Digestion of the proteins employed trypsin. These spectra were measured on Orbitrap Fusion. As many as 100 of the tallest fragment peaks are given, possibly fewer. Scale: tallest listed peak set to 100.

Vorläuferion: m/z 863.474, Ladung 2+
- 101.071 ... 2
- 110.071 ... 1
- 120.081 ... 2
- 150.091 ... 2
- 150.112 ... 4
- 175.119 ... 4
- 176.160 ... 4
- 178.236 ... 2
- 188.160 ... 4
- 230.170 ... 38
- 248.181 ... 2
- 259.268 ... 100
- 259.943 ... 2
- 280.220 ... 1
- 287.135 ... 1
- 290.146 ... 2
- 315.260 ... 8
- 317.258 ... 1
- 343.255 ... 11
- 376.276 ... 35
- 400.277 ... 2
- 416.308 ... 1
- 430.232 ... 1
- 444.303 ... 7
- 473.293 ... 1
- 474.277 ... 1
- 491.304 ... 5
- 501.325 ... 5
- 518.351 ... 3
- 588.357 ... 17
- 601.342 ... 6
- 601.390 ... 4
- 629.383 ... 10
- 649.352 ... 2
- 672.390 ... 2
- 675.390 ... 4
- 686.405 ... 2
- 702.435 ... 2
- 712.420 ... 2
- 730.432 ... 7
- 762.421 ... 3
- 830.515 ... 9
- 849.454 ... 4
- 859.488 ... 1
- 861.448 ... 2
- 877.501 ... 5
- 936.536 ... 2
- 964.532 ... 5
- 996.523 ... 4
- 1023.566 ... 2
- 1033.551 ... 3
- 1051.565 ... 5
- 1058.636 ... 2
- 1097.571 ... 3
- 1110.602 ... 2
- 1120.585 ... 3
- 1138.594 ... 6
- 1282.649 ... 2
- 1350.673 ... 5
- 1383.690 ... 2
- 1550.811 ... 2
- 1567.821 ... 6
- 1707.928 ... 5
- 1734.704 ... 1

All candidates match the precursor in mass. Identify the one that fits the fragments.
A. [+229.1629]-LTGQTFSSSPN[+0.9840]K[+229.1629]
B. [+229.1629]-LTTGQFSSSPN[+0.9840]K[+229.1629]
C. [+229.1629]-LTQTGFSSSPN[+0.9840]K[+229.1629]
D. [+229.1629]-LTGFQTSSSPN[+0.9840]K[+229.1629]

A, peptide [+229.1629]-LTGQTFSSSPN[+0.9840]K[+229.1629].

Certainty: 99%
Annotation:
- tag ion, 230.170
- y1, 376.276
- y3, 588.357
- b1, 343.255
- b4, 629.383
- a1, 315.260
- b5, 730.432
- b2, 444.303
- b9, 1138.594
- b11, 1350.673
- b7, 964.532
- y2, 491.304
- b6, 877.501
- b8, 1051.565
- b3, 501.325
- y6, 849.454
- a4, 601.390
- y4, 675.390
- y7, 996.523
- b8-H2O, 1033.551
- y8, 1097.571
- y5, 762.421
- b9-H2O, 1120.585
- a9, 1110.602
- Imm-F, 120.081
- a5, 702.435
- y11, 1383.690
- a8, 1023.566
- b5-H2O, 712.420
- y10, 1282.649
- a7, 936.536
- Imm-Q, 101.071
- a2, 416.308
- b6-H2O, 859.488
- y2-NH3, 474.277
- internal TGQ, 287.135
- y2-H2O, 473.293